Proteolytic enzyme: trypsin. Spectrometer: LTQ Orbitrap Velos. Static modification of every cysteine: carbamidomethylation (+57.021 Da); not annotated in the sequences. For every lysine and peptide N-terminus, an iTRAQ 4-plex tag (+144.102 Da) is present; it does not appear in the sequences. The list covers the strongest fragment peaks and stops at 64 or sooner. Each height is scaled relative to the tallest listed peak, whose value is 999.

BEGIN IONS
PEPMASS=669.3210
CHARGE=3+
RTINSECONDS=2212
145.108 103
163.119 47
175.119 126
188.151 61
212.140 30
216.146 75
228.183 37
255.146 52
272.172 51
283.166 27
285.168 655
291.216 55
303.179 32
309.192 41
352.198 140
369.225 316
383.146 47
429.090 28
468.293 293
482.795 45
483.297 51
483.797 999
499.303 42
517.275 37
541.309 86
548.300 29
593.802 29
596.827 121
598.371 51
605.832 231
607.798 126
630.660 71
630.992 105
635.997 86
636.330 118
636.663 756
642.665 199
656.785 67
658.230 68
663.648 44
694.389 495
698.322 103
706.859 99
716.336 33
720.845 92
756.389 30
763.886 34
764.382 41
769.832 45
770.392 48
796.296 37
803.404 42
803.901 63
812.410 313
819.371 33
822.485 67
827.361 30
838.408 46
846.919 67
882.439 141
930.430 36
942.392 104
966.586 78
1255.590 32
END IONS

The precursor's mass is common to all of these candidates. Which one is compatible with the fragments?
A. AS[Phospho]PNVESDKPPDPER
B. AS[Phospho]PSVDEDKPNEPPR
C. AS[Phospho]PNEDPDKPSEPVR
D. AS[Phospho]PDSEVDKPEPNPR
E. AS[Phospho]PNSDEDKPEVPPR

E = AS[Phospho]PNSDEDKPEVPPR. b and y ions matched in the spectrum: 7 for A, 8 for B, 6 for C, 6 for D and 18 for E.

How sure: 99%
Annotated peaks: y7^2+ = 483.797, prec-H3PO4^3+ = 636.663, b2-H3PO4 = 285.168, y6 = 694.389, y3 = 369.225, y13^2+ = 812.410, y4 = 468.293, y9^2+ = 605.832, y3-NH3 = 352.198, b9-H3PO4^2+ = 607.798, y1 = 175.119, y9-H2O^2+ = 596.827, b8-H3PO4 = 942.392, intact tag = 145.108, b6-H3PO4 = 698.322, y11^2+ = 706.859, b11-H3PO4^2+ = 720.845, y8^2+ = 541.309, y7 = 966.586, b1 = 216.146, internal PNSDED = 658.230, y14-H3PO4^2+ = 846.919, b9^2+ = 656.785, y13-NH3^2+ = 803.901, a1 = 188.151, y2-NH3 = 255.146, internal KPEV = 598.371, y2 = 272.172, b2 = 383.146, b11^2+ = 769.832, prec-NH3^3+ = 663.648, internal KPE = 499.303, y13-H2O^2+ = 803.404, y12^2+ M+1 = 764.382, internal EDK = 517.275, b6 = 796.296, y12^2+ = 763.886, b12^2+ = 819.371, b7-H3PO4 = 827.361